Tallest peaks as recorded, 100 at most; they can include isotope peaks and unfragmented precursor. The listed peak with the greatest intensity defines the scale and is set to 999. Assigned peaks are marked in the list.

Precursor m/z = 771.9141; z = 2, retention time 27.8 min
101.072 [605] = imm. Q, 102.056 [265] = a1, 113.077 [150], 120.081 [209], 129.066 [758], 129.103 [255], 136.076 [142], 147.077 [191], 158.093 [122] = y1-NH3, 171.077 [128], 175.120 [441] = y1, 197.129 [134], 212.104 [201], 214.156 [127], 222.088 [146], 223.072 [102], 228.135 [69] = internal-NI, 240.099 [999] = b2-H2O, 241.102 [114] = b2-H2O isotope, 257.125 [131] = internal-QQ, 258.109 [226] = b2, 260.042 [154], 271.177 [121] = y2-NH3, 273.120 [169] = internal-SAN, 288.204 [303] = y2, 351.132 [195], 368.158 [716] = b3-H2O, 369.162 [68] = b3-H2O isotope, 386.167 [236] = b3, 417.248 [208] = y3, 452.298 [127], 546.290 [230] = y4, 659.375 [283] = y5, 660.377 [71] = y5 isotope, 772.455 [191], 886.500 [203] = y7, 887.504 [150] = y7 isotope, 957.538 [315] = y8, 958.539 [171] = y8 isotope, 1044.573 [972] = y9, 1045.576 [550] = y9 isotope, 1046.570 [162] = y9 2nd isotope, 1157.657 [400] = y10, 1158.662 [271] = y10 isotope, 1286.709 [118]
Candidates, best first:
  EQQLSANIIEELR (99%)
Modifications: none
Chemical formula: C65H111N19O24
Share of listed intensity explained: 72%
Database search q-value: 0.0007
Protein: Sushi repeat-containing protein SRPX2 (SRPX2, O60687)
Species: Homo sapiens
Precursor neutral mass: 1541.814 Da

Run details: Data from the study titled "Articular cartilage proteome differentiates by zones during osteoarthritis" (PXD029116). Derived from Homo sapiens. Sample conditions: material: articular cartilage; extract: superficial zone. For digestion, trypsin was used. The mass spectrometer was Q Exactive.